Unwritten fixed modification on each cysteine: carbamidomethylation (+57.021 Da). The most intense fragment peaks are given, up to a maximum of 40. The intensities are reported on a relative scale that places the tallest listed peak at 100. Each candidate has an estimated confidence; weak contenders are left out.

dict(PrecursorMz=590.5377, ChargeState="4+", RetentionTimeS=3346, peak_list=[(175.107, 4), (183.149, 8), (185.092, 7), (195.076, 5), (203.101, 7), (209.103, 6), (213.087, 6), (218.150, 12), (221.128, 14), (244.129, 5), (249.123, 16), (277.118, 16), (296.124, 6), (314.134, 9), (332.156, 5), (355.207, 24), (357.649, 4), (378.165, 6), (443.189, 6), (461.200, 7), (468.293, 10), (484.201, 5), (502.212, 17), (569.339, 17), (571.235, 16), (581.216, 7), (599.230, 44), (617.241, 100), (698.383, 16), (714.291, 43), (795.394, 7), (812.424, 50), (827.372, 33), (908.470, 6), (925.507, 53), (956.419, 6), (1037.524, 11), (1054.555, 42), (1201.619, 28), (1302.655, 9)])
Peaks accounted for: 218.150 y2 +AK | 355.207 y3 +H | 468.293 y4 +L | 569.339 y5 +T | 698.383 y6 +E | 812.424 y7 +N | 925.507 y8 +L | 1054.555 y9 +E | 1201.619 y10 +F | 1302.655 y11 +T | 244.129 b2 +KD | 502.212 b4 +EE | 617.241 b5 +D | 714.291 b6 +P | 357.649 b6++ | 827.372 b7 +I | 956.419 b8 +E | 795.394 y7-NH3 | 908.470 y8-NH3 | 1037.524 y9-NH3 | 484.201 b4-H2O | 599.230 b5-H2O | 175.107 int. TT-CO | 185.092 int. DP-CO | 203.101 int. TT | 209.103 int. HA | 213.087 int. DP | 221.128 int. TF-CO | 249.123 int. TF | 277.118 int. FE | 378.165 int. TFE
Putative IDs:
  KDEEDPIETTFELNETLHAK (prob. 99%)
Theoretical neutral mass: 2358.1227 Da
Mass error: -0.4 ppm
Share of listed intensity explained: 90%
Bonds covered: 16 of 19
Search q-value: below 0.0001
Measured neutral mass: 2358.122 Da

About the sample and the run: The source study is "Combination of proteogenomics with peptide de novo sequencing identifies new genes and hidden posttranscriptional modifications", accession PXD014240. Origin (species): Sordaria macrospora. Enzyme used for proteolysis: trypsin.